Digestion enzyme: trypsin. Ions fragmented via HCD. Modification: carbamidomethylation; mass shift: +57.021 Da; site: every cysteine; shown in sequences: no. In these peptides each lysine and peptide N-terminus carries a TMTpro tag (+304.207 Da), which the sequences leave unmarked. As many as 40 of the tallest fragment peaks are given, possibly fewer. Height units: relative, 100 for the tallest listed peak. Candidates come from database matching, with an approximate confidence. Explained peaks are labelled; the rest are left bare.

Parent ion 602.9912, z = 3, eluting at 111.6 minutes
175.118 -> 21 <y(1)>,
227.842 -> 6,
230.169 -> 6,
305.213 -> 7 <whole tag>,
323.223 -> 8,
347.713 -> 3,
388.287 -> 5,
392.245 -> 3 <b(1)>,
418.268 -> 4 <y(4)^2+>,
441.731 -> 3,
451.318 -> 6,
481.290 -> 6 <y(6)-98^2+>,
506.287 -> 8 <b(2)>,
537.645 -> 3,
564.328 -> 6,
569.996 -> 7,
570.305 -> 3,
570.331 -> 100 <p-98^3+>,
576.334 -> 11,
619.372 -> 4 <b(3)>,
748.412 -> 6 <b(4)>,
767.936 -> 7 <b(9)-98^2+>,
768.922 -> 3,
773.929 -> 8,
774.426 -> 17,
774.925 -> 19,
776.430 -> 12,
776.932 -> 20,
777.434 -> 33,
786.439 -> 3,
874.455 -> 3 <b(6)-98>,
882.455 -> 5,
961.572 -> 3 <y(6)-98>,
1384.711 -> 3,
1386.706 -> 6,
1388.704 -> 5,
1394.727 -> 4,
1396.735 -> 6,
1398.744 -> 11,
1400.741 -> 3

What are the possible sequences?
SNLEGS(+79.97)LKDR, 99%

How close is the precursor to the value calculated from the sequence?
The calculated m/z is 602.9917, so the error is -0.9 ppm.

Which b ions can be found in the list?
b1, b2, b3 and b4.

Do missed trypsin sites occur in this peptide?
1 missed: after K8.

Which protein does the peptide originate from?
Chromodomain-helicase-DNA-binding protein 1 (CHD1, O14646), residues 1617 to 1626.